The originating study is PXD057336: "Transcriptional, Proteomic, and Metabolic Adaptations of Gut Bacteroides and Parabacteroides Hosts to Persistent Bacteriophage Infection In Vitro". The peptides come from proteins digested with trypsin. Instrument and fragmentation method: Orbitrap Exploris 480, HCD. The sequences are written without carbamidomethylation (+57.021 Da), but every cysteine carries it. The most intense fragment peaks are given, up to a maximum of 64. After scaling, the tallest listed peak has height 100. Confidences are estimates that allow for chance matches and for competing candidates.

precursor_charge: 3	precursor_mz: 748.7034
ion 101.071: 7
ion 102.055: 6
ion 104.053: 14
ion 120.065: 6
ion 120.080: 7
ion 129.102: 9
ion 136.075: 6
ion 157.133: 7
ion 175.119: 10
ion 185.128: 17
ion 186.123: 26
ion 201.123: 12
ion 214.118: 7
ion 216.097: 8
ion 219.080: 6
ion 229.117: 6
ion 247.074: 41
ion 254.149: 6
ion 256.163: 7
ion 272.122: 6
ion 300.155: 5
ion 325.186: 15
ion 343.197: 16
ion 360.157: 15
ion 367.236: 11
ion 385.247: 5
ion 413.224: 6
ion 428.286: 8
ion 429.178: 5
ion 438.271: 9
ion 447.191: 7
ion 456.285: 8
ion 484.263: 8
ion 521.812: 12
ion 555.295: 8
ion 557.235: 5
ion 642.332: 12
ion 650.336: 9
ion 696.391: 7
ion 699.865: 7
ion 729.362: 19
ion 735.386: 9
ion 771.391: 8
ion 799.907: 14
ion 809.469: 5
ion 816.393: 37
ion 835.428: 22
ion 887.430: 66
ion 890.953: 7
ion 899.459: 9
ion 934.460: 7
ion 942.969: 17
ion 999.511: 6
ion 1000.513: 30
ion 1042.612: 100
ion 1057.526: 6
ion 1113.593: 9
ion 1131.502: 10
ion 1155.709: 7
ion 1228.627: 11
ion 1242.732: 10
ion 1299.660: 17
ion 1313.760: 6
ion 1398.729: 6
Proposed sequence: MDLSQAEAVADLIASSSAATHR [very strong, 99%]
Elemental formula: C92H154N28O35S | Mass error: +1.4 ppm | Cleavages seen: 19 of 21 | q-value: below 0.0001 | Residues the ladder does not order: M1-D2, T20-H21
Ions assigned: 175.119: y1; 413.224: y3; 484.263: y4; 555.295: y5; 642.332: y6; 729.362: y7; 816.393: y8; 887.430: y9; 1000.513: y10; 1113.593: y11; 1228.627: y12; 1299.660: y13; 650.336: y13 2+; 1398.729: y14; 699.865: y14 2+; 735.386: y15 2+; 799.907: y16 2+; 835.428: y17 2+; 899.459: y18 2+; 942.969: y19 2+; 999.511: y20 2+; 247.074: b2; 360.157: b3; 447.191: b4; 1131.502: b11; 890.953: y18-NH3 2+; 934.460: y19-NH3 2+; 429.178: b4-H2O; 557.235: b5-H2O; 219.080: a2; 201.123: int LS; 216.097: int SQ; 229.117: int DL; 272.122: int AEA; 300.155: int EAV; 101.071: Imm-Q; 102.055: Imm-E; 104.053: Imm-M
Probably mixed in: LAASLPDTVVLAISK/2 at m/z 749.45, with 185.128: b2; 256.163: b3; 343.197: b4; 1042.612: y10; 1242.732: y12; 1313.760: y13